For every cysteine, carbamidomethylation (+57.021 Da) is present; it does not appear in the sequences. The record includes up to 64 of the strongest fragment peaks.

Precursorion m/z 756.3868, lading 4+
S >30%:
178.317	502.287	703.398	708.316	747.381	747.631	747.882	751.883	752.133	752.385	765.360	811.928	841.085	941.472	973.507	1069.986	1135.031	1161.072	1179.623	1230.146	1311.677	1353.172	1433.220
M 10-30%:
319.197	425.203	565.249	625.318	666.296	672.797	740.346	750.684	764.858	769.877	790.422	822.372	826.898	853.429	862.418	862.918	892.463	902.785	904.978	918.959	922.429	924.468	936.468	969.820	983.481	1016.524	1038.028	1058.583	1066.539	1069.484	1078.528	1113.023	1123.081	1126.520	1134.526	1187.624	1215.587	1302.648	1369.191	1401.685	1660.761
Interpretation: VTTTVPSNLQEIANHSVHEGLITYDQR
Posterior probability: 0.99
Other candidates: none found
Modified residues: none; Chemical formula: C130H208N38O45; Mass error: +0.8 ppm; Matched intensity: 60%; Bond coverage: 22 of 26; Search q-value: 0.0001
Fragment matches: 841.085 y22+++, 941.472 y25+++, 565.249 z4, 666.296 z5, 892.463 z7, 1078.528 z9, 1215.587 z10, 1401.685 z12, 769.877 z13++, 826.898 z14++, 862.418 z15++, 918.959 z16++, 983.481 z17++, 1161.072 z20++, 1302.648 z23++, 1353.172 z24++, 969.820 z26+++, 502.287 b5, 319.197 c3, 703.398 c7, 1058.583 c10, 1187.624 c11, 811.928 c15++, 904.978 c17++, 973.507 c18++, 1038.028 c19++, 1066.539 c20++, 1123.081 c21++, 1179.623 c22++, 1230.146 c23++, 1311.677 c24++, 1369.191 c25++, 1433.220 c26++, 751.883 parent-H2O++++, 752.133 parent-NH3++++, 752.385 parent-NH3++++ isotope, 862.918 z15++ isotope
Probably co-isolated: LVANAEHEDMYAAIDSLYDK [z=3] - 425.203 y3, 625.318 y5, 740.346 y6, 853.429 y7, 924.468 y8

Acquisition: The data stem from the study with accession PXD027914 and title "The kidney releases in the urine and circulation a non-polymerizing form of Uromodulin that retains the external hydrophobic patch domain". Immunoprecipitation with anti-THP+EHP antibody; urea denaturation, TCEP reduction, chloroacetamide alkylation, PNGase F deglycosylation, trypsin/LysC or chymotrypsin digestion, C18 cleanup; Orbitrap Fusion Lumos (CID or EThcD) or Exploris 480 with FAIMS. Digestion of the proteins employed trypsin. The fragmentation method was EThcD.